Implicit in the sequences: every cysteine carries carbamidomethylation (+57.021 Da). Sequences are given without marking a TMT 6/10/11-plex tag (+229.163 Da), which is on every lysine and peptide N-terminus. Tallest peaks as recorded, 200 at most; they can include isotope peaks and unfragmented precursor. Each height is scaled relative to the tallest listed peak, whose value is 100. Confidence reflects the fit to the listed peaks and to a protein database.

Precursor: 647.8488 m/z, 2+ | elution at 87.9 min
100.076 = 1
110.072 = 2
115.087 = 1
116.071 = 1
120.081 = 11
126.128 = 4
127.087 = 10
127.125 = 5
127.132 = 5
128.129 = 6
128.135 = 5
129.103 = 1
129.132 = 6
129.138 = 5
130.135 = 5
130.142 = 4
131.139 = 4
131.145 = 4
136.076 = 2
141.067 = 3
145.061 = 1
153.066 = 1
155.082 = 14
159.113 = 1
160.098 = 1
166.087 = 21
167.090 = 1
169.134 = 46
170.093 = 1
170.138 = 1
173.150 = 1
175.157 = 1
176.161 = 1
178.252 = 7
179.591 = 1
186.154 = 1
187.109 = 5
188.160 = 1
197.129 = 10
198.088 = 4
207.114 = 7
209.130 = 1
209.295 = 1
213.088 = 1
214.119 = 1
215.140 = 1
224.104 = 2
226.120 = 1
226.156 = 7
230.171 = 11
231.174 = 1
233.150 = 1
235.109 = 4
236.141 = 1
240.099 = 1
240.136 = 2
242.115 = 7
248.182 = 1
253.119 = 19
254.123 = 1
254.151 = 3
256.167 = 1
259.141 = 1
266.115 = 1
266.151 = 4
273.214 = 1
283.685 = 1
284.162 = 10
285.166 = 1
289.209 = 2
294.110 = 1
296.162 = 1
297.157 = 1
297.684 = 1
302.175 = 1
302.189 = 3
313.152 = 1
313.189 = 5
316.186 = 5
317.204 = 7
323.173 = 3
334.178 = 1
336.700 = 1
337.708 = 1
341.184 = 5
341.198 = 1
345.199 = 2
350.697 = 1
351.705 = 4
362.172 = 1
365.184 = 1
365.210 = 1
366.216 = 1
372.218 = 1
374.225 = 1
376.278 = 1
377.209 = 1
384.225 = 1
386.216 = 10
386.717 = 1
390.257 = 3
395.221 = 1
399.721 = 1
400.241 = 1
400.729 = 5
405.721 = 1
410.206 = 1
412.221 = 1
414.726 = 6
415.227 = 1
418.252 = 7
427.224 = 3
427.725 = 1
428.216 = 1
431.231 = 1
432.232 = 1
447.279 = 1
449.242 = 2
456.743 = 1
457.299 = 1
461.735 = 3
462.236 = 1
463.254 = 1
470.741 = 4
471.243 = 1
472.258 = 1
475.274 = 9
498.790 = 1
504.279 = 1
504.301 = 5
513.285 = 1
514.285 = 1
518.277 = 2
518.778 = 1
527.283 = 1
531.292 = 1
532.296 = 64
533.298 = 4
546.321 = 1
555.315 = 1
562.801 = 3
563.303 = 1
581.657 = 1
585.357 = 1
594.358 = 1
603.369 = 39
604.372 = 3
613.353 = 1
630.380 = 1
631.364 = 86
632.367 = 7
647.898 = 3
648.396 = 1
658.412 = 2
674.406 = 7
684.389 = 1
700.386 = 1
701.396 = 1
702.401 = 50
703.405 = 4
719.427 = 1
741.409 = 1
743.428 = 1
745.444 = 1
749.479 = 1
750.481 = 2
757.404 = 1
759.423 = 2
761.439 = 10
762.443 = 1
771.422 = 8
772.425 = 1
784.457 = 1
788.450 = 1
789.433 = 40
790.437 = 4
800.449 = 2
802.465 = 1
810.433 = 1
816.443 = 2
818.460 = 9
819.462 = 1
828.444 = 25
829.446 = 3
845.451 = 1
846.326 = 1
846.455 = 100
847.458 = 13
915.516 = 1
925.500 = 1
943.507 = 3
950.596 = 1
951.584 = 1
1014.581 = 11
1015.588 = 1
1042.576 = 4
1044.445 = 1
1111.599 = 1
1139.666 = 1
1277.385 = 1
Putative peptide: STGGVASGPVSF [near certain]
PTMs: only the fixed ones; Elemental formula: C54[13C]4H92N13[15N]O19; Calculated monoisotopic mass: 1293.6768 Da; Precursor error: +4.8 ppm; Matched intensity: 82%; Cleavages seen: 11 of 11; Source protein: Ribonucleoside-diphosphate reductase (Dhaf_0267, B8G0R6); Taxon: Desulfitobacterium hafniense; Neutral mass: 1293.683 Da; Specificity: one end was not made by the enzyme; Residues whose order the peaks leave open: none
Annotation: 846.455 b8; 631.364 b5; 532.296 b4; 702.401 b6; 169.134 int. PV-CO; 789.433 b7; 603.369 a5; 828.444 b8-H2O; 166.087 y1; 253.119 y2; 155.082 int. GP; 847.458 b8 13C; 230.171 cleaved tag; 1014.581 a10; 120.081 Imm-F; 761.439 a7; 127.087 int. GP-CO; 284.162 int. PVS; 197.129 int. PV; 818.460 a8; 475.274 b3; 771.422 b7-H2O; 632.367 b5 13C; 317.204 b1; 674.406 a6; 418.252 b2; 242.115 int. SGP; 129.132 reporter; 128.129 reporter; 127.132 reporter; 127.125 reporter; 504.301 a4; 128.135 reporter; 130.135 reporter; 129.138 reporter; 341.184 int. SGPV; 187.109 int. VS; 130.142 reporter; 131.145 reporter; 131.139 reporter; 1042.576 b10; 703.405 b6 13C; 126.128 reporter; 533.298 b4 13C; 790.437 b7 13C; 266.151 int. PVS-H2O; 235.109 y2-H2O; 829.446 b8-H2O 13C; 254.151 int. GPV; 943.507 b9; 604.372 a5 13C; 390.257 a2; 449.242 y4; 289.209 a1; 224.104 int. SGP-H2O; 819.462 a8 13C; 762.443 a7 13C; 1015.588 a10 13C; 431.231 y4-H2O; 613.353 b5-H2O; 170.138 int. PV-CO 13C; 334.178 y3-H2O; 772.425 b7-H2O 13C; 1111.599 b11-H2O; 925.500 b9-H2O; 285.166 int. PVS 13C; 447.279 a3; 915.516 a9; 684.389 b6-H2O; 167.090 y1 13C; 313.152 int. ASGP; 231.174 cleaved tag 13C; 145.061 int. SG; 254.123 y2 13C; 159.113 int. VS-CO; 214.119 int. GGV; 400.241 b2-H2O

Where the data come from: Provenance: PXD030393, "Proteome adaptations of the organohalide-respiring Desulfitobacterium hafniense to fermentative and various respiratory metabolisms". Sample organism: Desulfitobacterium hafniense DCB-2. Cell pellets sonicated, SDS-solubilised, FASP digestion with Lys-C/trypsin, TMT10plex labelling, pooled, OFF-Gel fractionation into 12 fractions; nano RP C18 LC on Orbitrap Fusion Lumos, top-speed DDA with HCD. The sample: strain: DCB-2; material: cells; extract: OFF-Gel peptide fraction; fraction: 04. The sample was digested using trypsin. The instrument in this experiment was Orbitrap Fusion Lumos; ions were fragmented by HCD.